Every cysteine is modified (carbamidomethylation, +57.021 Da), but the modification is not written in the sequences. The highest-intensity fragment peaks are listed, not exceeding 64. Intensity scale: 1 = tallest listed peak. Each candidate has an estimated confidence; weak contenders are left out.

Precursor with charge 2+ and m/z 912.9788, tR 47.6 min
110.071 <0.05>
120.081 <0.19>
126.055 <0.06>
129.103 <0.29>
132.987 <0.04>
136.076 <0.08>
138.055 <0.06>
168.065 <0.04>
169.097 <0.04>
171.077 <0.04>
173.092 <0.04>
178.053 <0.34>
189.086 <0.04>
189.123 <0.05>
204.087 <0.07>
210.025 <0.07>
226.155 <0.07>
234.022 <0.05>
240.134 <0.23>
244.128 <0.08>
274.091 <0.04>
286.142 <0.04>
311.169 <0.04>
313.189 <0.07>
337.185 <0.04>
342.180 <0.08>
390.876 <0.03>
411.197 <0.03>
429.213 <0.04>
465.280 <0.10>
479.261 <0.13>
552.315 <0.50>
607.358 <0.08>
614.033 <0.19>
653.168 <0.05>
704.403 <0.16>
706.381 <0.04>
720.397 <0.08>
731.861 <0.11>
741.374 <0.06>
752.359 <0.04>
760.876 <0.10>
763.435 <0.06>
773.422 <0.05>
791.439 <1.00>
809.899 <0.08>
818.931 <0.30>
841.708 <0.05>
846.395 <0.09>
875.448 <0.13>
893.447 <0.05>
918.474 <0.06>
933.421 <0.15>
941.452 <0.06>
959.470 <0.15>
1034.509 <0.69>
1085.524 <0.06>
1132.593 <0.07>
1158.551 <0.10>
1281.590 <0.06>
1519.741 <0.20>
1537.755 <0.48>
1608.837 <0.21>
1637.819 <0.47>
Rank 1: SPKPAAPAAPPFSSSSGVLG (confidence 90%)
Modified residues: none
Monoisotopic mass: 1823.9418 Da
Precursor mass error: +0.7 ppm
Intensity explained: 58%
Cleavages seen: 8 of 19
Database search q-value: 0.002
Source protein: Transforming growth factor beta-1-induced transcript 1 protein (TGFB1I1, O43294)
Location: 68-87
Taxon: Homo sapiens
Observed mass: 1823.943 Da
Residues the ladder does not order: S1-K3, P4-A6, P7-A8, P10-F12, S13-G17
Fragment matches: 189.12 = y2, 1034.51 = y11, 313.19 = b3, 552.32 = b6, 720.40 = b8, 791.44 = b9, 1132.59 = b12, 1537.76 = b17, 818.93 = b18++, 875.45 = b19++, 773.42 = b9-H2O, 731.86 = b16-H2O++, 1519.74 = b17-H2O, 760.88 = b17-NH3++, 809.90 = b18-H2O++, 169.10 = internal PA, 226.16 = internal PK, 240.13 = internal PAA, 244.13 = internal SGV, 311.17 = internal AAPA, 337.19 = internal PAAP, 342.18 = internal PPF, 429.21 = internal PPFS, 465.28 = internal PKPAA, 479.26 = internal PAAPAA, 120.08 = F immonium

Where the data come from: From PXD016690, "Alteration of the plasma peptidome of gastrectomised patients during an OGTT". Species of origin: Homo sapiens. Plasma (50 µL) precipitated with 80% acetonitrile (with bovine insulin internal standard), supernatant dried under nitrogen, Oasis HLB PRiME SPE cleanup, reconstituted in 0.1% formic acid; LC-MS on Q Exactive Plus. Sample details: material: blood plasma; extract: acetonitrile precipitation and HLB solid-phase extraction (peptides). Which protease was used? None; the peptides were measured undigested.